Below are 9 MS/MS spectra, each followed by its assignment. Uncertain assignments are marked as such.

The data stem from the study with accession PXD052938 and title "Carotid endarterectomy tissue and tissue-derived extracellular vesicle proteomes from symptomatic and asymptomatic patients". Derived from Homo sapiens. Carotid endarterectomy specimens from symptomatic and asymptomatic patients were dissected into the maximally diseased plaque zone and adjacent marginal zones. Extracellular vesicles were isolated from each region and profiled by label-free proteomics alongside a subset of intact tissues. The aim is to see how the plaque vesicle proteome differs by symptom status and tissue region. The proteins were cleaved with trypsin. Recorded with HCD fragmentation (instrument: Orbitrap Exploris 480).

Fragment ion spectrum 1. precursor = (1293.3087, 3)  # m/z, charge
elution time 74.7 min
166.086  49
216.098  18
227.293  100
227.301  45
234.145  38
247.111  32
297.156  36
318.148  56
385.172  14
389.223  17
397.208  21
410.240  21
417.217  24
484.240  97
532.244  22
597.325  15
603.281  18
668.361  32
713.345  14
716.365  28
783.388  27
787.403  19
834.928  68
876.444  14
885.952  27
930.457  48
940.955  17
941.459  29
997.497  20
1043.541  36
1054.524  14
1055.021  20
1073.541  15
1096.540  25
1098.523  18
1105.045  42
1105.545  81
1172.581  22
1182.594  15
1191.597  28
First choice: VM[Oxidation]AVDALASSHPLSTPASEINTPAQISELFDAISYSK as its M+1 isotope, very low; alternatively VM[Oxidation]AVDALASSHPLSTPASEIN[Deamidated]TPAQISELFDAISYSK, very low; alternatively VM[Oxidation]AVDALASSHPLSTPASEINTPAQ[Deamidated]ISELFDAISYSK, very low
Protein match: Aminopeptidase N (ANPEP, P15144); Species: Homo sapiens
Matched peaks (top candidate): 484.24: y4, 1105.55: b22^2 13C, 834.93: y15^2, 318.15: b3, 930.46: y8, 1105.05: b22^2, 234.15: y2, 297.16: internal-PAQ, 1043.54: y9, 247.11: b2, 668.36: y6, 941.46: b19^2 13C, 716.37: b7, 783.39: y7, 1096.54: b22-NH3^2, 417.22: b4, 532.24: b5, 1172.58: y10, 397.21: y3, 410.24: internal-PAQI, 1055.02: y19-NH3^2, 997.50: b20^2, 787.40: b8, 216.10: internal-NT, 1098.52: b11, 603.28: b6, 940.96: b19^2, 389.22: a4, 597.33: y5, 1182.59: y22-NH3^2, 1054.52: b21^2, 385.17: internal-PASE

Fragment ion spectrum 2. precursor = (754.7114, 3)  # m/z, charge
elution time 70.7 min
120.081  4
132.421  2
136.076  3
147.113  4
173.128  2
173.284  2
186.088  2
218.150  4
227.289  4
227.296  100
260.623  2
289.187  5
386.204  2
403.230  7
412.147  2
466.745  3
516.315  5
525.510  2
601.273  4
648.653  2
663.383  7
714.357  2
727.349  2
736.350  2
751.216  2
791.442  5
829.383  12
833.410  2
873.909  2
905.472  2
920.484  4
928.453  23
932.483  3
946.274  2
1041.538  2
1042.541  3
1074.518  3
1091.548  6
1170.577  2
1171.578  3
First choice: LGEHNIKVLEGNEQFINAAK with a calcium ion in place of two protons (+37.947 Da) (unlocalised), low
Matched peaks: 403.23: y4, 663.38: y6, 1091.55: y10, 516.32: y5, 289.19: y3, 791.44: y7, 120.08: imm F, 218.15: y2, 147.11: y1, 920.48: y8, 1171.58: b10, 1074.52: y10-NH3, 386.20: y4-NH3, 736.35: b13^2, 873.91: b15^2

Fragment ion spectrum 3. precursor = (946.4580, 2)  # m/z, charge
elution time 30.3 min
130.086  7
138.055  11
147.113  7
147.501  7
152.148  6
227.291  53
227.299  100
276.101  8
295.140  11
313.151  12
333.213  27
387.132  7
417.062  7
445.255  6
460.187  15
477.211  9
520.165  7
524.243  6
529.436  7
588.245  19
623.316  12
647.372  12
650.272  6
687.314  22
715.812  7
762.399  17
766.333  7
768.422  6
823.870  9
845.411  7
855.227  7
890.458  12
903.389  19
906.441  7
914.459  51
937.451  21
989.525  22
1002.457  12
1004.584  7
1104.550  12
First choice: PSQM[Oxidation]QVTDVQDNSISVK, high
Precursor error: +1.1 ppm; Cleavages seen: 11 of 16; Protein match: Fibronectin (FN1, P02751); Species: Homo sapiens; Order not shown by the fragments: P1-Q3, N12-I14, S15-V16
Matched peaks: 914.46: prec-CH4SO^2, 333.21: y3, 687.31: b6, 989.53: y9, 937.45: prec-H2O^2, 588.25: b5, 903.39: b8, 762.40: y7, 460.19: b4, 1002.46: b9, 623.32: b6-CH4SO, 313.15: b3, 890.46: y8, 647.37: y6, 1104.55: y10, 295.14: b3-H2O, 276.10: internal-QM[Oxidation], 147.11: y1, 845.41: y15-H2O^2, 130.09: y1-NH3, 524.24: b5-CH4SO

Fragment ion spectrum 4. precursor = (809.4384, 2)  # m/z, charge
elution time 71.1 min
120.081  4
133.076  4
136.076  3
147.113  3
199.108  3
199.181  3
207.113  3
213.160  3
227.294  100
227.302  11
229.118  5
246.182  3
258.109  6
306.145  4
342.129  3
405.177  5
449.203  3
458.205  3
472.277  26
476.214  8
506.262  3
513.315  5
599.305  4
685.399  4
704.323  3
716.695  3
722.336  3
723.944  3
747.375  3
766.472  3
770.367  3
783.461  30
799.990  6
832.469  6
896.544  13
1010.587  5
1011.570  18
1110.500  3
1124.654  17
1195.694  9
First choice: TSSFALN[Deamidated]LPTLPEVK, high
Precursor error: -2.4 ppm; Cleavages seen: 8 of 14; Protein match: Apolipoprotein B-100 (APOB, P04114); Species: Homo sapiens; Order not shown by the fragments: T1-F4, P9-L11, P12-E13
Matched peaks: 783.46: y7, 472.28: y4, 1011.57: y9, 1124.65: y10, 896.54: y8, 1195.69: y11, 476.21: b5-H2O, 258.11: b3-H2O, 405.18: b4-H2O, 229.12: internal-LN[Deamidated], 120.08: imm F, 306.15: internal-SFA, 147.11: y1, 246.18: y2, 722.34: b7, 704.32: b7-H2O, 199.11: internal-PT

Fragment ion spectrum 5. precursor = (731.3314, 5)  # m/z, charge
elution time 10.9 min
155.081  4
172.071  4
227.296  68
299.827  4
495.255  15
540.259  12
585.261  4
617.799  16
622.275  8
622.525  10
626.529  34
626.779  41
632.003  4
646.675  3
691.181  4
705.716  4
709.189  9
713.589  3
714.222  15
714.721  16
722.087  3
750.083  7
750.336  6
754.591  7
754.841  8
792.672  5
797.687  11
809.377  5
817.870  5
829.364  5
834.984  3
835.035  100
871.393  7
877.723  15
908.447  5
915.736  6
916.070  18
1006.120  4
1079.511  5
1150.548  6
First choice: GPP[Oxidation]GAVGSP[Oxidation]GVNGAP[Oxidation]GEAGRDGNP[Oxidation]GNDGPP[Oxidation]GRDGQP[Oxidation]GHK, very low
Matched peaks: 835.04: y25^3, 916.07: y28^3 13C, 617.80: y12^2, 495.26: b6, 877.72: y27^3, 1150.55: b14, 915.74: y28^3, 908.45: b11, 809.38: b10, 1079.51: b13, 155.08: b2

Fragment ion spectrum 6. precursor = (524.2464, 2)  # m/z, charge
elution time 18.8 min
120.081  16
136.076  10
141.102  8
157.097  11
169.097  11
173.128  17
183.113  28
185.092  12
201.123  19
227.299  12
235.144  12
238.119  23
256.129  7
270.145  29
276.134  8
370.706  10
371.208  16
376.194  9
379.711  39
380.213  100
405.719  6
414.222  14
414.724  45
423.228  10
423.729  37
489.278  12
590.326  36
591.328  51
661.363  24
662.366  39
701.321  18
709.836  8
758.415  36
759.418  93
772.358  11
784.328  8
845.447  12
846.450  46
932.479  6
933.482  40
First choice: AGFAGDDAPRA, low
Matched peaks: 701.32: y7, 120.08: imm F, 772.36: y8, 276.13: b3, 784.33: b9-H2O

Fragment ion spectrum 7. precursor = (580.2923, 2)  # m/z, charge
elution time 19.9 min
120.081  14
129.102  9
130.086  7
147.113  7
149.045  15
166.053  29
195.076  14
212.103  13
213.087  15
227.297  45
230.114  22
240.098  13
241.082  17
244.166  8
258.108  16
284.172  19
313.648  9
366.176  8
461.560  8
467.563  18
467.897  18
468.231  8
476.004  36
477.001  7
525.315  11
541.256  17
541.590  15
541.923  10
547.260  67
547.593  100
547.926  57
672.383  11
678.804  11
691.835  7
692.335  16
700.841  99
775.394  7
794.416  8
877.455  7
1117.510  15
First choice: not identified

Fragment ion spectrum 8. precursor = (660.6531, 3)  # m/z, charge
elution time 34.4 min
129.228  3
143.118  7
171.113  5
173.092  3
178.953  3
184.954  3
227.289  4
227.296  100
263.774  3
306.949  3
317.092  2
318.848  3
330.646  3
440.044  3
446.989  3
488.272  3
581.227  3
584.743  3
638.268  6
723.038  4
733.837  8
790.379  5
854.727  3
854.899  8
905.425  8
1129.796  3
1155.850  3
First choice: AVTELGRPDAEYW[Oxidation]NSQK, very low; alternatively AVTELGRP[Oxidation]DAEYWNSQK, very low
Matched peaks (top candidate): 854.90: y14^2, 733.84: y12^2, 905.43: y15^2, 143.12: a2, 171.11: b2, 790.38: y13^2, 173.09: y3-NH3^2

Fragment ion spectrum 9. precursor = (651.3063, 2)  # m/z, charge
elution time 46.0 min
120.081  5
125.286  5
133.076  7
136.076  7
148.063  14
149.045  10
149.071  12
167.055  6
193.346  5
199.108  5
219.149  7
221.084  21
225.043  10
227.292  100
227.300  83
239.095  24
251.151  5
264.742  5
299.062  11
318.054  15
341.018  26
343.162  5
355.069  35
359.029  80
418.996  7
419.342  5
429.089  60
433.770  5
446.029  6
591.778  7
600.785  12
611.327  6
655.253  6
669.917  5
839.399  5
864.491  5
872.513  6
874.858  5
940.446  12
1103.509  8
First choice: TPYTIM[Oxidation]FGP[Oxidation]DK, very low
Matched peaks: 600.79: y10^2, 940.45: y8, 1103.51: y9, 591.78: y10-H2O^2, 136.08: imm Y, 120.08: imm F, 839.40: y7, 199.11: b2